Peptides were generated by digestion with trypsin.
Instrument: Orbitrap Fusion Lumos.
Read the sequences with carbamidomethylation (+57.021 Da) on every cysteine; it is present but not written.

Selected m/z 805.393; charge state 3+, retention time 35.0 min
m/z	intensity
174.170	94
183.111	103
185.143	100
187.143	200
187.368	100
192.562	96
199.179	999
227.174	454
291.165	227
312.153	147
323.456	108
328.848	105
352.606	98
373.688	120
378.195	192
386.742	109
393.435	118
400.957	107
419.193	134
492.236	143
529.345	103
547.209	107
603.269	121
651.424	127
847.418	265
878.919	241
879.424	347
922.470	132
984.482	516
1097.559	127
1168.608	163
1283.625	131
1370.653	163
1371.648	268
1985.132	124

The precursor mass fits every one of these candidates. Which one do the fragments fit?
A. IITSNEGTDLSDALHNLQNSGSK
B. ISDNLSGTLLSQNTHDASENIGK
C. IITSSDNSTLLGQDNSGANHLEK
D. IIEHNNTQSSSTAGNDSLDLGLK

Candidate A. Matched ions (b and y): 11 for A, 0 for B, 1 for C and 2 for D.

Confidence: 0.99
Fragment matches: 291.165 = y3 +GSK; 378.195 = y4 +S; 492.236 = y5 +N; 847.418 = y8 +NLQ; 984.482 = y9 +H; 1097.559 = y10 +L; 1168.608 = y11 +A; 1283.625 = y12 +D; 1370.653 = y13 +S; 878.919 = y17 2+; 227.174 = b2 +II; 603.269 = y6-NH3; 199.179 = a2; 879.424 = y17 2+ isotope; 1371.648 = y13 isotope